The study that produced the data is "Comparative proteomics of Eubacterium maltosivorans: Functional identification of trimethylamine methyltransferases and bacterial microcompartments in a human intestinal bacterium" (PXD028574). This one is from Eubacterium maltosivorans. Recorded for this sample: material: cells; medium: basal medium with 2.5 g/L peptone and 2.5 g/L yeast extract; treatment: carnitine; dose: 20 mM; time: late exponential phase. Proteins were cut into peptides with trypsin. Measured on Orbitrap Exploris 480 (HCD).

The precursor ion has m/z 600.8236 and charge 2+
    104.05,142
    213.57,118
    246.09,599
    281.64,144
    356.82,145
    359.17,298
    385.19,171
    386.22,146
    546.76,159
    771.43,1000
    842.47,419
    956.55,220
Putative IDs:
1. MNIAPEEIKR (very likely, 90%)
Monoisotopic mass: 1199.6332 Da
Matched intensity: 73%
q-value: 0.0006
Precursor neutral mass: 1199.633 Da
Order taken from the database: M1-N2, P5-R10
Peaks accounted for: 771.43 y(6)+; 246.09 b(2)+; 842.47 y(7)+; 359.17 b(3)+; 386.22 y(6)++; 104.05 imm(M)